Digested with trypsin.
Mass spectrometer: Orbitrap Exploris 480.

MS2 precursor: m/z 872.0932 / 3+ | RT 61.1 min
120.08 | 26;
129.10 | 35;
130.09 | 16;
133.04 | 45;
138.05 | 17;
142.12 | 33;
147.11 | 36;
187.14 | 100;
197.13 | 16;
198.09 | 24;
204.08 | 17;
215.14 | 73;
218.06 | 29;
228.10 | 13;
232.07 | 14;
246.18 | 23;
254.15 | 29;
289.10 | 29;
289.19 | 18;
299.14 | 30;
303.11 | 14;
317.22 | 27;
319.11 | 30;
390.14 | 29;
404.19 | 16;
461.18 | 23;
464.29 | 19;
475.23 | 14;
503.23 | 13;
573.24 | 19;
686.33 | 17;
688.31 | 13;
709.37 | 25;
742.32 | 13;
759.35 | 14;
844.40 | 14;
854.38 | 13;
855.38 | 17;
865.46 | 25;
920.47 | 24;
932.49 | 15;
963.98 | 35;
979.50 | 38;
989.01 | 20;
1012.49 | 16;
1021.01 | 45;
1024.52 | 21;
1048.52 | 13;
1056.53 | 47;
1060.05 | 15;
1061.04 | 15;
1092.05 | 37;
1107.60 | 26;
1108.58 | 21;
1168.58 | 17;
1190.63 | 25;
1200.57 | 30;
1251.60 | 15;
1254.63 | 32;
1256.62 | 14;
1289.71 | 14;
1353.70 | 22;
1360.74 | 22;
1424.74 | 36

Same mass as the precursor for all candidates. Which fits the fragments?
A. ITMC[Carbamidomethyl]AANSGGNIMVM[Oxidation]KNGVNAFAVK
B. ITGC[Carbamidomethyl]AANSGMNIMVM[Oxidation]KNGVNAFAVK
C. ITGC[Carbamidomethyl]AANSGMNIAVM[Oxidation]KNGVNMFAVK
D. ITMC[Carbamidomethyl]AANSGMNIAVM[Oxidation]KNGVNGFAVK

Candidate C, ITGC[Carbamidomethyl]AANSGMNIAVM[Oxidation]KNGVNMFAVK. Tally of matched b and y ions: 7 for A, 14 for B, 20 for C and 7 for D.

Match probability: 99%
Matched peaks:
* 187.14 = a2
* 215.14 = b2
* 1056.53 = y20²⁺
* 1021.01 = y19²⁺
* 133.04 = imm C(cam)
* 979.50 = y9
* 1092.05 = y21²⁺
* 147.11 = y1
* 1424.74 = y13
* 963.98 = y18²⁺
* 129.10 = y1-H2O
* 1254.63 = y11
* 1200.57 = y23²⁺
* 319.11 = internal-TGC[Carbamidomethyl]
* 390.14 = internal-TGC[Carbamidomethyl]A
* 218.06 = internal-GC[Carbamidomethyl]
* 254.15 = b3-H2O
* 289.10 = internal-GC[Carbamidomethyl]A
* 317.22 = y3
* 120.08 = imm F
* 1107.60 = y10
* 1190.63 = y11-CH4SO
* 709.37 = y6
* 865.46 = y8
* 920.47 = y17²⁺
* 246.18 = y2
* 1360.74 = y13-CH4SO
* 1353.70 = y12
* 1024.52 = y20-CH4SO²⁺
* 989.01 = y19-CH4SO²⁺
* 464.29 = y4
* 1168.58 = y23-CH4SO²⁺
* 1012.49 = y19-NH3²⁺
* 197.13 = b2-H2O
* 130.09 = y1-NH3
* 1060.05 = y21-CH4SO²⁺
* 303.11 = internal-C[Carbamidomethyl]AA
* 475.23 = a5
* 232.07 = internal-C[Carbamidomethyl]A
* 1289.71 = y12-CH4SO
* 503.23 = b5
* 688.31 = b7